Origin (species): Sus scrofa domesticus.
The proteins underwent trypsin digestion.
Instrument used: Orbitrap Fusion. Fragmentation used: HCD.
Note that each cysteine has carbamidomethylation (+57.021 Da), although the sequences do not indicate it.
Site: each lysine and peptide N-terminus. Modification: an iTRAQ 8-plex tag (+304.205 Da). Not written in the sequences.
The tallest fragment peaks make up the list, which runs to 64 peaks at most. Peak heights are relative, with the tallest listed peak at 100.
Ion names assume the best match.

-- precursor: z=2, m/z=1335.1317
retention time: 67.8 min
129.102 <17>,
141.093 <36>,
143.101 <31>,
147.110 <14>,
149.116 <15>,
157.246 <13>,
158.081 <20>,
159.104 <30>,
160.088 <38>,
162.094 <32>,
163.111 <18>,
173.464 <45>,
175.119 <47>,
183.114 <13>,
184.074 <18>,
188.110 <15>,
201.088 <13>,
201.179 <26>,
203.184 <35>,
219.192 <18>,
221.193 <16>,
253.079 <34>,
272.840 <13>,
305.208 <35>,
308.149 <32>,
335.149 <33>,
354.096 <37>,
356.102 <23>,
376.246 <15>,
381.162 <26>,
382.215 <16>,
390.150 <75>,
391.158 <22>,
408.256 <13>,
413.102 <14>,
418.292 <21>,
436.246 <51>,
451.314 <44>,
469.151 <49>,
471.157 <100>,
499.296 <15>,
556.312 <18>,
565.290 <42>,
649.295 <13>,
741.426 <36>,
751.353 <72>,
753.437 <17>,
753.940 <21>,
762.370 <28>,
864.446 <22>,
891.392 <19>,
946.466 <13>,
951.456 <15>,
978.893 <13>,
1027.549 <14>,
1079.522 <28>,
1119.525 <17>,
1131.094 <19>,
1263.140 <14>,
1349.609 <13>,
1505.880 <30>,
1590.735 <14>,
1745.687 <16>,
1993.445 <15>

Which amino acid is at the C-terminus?
R = arginine.

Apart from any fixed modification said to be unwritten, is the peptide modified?
No.

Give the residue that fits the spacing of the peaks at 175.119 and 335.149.
The step is 160.030; cysteine (C) with carbamidomethylation has residue mass 160.031 and matches it.

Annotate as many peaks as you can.
ion	m/z
y1	175.12
y2	335.15
y6	762.37
y7	891.39
y9	1119.53
y11	1349.61
y13	1590.74
b1	436.25
b2	565.29
b4	751.35
b5	864.45
b7	1079.52
y16-NH3 2+	951.46
a1	408.26

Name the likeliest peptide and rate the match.
1) MEADLSQLQTEVEEAVQECR [99%]

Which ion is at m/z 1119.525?
That peak, m/z 1119.525, is y9: the last 9 residues (VEEAVQECR), charge 1+.

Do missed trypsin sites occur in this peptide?
There are none.